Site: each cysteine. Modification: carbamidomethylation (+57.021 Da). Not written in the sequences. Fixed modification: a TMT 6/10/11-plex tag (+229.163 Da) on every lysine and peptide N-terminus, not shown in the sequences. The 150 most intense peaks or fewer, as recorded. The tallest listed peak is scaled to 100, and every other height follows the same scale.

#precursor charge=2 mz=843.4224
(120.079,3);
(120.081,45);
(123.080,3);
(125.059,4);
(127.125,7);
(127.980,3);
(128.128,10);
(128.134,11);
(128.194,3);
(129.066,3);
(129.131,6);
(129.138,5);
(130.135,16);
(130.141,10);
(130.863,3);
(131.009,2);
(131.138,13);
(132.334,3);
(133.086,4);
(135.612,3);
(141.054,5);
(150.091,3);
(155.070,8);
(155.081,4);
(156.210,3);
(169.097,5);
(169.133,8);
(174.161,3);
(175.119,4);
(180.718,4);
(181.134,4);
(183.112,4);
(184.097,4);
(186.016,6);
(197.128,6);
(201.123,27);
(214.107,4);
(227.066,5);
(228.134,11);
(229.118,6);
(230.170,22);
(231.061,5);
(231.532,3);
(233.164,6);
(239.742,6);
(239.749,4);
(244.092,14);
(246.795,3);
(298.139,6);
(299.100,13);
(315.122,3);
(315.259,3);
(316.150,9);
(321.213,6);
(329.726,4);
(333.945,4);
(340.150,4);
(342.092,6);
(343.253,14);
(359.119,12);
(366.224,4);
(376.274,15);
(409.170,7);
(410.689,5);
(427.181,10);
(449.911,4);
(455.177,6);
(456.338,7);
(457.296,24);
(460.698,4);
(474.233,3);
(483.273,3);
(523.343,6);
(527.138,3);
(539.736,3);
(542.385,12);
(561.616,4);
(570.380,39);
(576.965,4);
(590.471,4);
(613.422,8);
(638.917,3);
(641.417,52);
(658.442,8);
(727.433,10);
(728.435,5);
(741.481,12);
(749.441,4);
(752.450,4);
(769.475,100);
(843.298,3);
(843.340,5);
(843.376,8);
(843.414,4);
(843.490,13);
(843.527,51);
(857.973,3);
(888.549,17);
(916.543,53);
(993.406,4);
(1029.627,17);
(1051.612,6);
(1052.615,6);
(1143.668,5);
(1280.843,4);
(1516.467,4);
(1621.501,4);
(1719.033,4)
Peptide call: LNLAQFLNEDLS[Phospho]
Est. probability: 99%
Lower-ranked matches: -
Modifications: phosphorylation on S12 | Precursor mass error: +1.6 ppm | Explained intensity: 60% | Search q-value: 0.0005 | Organism: Homo sapiens | Observed mass: 1684.830 Da | Residues whose order the peaks leave open: E9-D10
Matched peaks:
769.48 → b5
916.54 → b6
641.42 → b4
120.08 → immonium F
570.38 → b3
201.12 → y2-H3PO4
457.30 → b2
230.17 → cleaved tag
1029.63 → b7
888.55 → a6
130.14 → reporter
343.25 → b1
244.09 → int(NE)
299.10 → y2
131.14 → reporter
741.48 → a5
542.39 → a3
359.12 → int(NED)
128.13 → reporter
228.13 → int(NL)
130.14 → reporter
128.13 → reporter
316.15 → y3-H3PO4
613.42 → a4
127.13 → reporter
229.12 → int(DL)
129.13 → reporter
186.02 → y1
129.14 → reporter
1143.67 → b8
752.45 → b5-NH3
843.41 → prec^2+
315.26 → a1

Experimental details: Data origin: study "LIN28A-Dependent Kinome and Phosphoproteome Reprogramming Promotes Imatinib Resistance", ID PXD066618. Material from Homo sapiens was analysed. Enzymatic digestion was performed using trypsin. The instrument was Q Exactive Plus, and the fragmentation method was HCD.